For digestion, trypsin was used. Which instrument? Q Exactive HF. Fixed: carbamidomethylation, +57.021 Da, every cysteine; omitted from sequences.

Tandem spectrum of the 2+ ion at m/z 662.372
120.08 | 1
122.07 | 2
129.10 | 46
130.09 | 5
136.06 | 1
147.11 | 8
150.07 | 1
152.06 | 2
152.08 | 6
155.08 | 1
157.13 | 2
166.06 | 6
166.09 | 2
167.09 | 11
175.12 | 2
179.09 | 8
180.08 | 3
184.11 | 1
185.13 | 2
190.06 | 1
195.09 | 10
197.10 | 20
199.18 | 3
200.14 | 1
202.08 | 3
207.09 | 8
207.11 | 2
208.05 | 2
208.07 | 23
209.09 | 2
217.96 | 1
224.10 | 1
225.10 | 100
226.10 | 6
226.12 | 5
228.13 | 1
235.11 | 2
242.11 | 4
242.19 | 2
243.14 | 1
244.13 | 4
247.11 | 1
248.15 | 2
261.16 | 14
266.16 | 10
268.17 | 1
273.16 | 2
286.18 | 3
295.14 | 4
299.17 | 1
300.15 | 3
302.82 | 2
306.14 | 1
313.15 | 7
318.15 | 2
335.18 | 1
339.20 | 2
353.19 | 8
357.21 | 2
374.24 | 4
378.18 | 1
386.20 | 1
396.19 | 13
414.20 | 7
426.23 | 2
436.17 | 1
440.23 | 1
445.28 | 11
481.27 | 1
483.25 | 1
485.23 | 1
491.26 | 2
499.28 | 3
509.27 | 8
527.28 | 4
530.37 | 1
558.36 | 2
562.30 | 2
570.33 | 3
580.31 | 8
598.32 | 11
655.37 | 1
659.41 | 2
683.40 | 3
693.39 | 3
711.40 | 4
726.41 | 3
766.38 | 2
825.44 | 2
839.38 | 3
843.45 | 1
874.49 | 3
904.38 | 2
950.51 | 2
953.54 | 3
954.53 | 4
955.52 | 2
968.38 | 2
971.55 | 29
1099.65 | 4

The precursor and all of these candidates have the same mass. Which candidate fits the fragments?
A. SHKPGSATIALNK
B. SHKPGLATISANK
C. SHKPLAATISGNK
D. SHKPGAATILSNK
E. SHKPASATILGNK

A = SHKPGSATIALNK. Matched b and y ions: 13 for A, 7 for B, 7 for C, 7 for D and 7 for E.

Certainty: near certain
Interpreted peaks: 129.10 y1-H2O; 130.09 y1-NH3; 147.11 y1; 155.08 internal-PG; 157.13 internal-IA-CO; 185.13 internal-IA; 197.10 a2; 200.14 internal-LN-CO; 207.09 b2-H2O; 224.10 internal-PGS-H2O; 225.10 b2; 228.13 internal-LN; 242.11 internal-PGS; 243.14 y2-H2O; 244.13 y2-NH3; 261.16 y2; 266.16 internal-HK; 268.17 internal-ATI-H2O; 286.18 internal-ATI; 299.17 internal-ALN; 313.15 internal-PGSA; 335.18 b3-H2O; 353.19 b3; 357.21 y3-NH3; 374.24 y3; 414.20 internal-PGSAT; 445.28 y4; 527.28 internal-PGSATI; 558.36 y5; 580.31 b12-H2O++; 659.41 y6; 766.38 b8; 874.49 y9; 950.51 b10; 953.54 y10-H2O; 954.53 y10-NH3; 971.55 y10; 1099.65 y11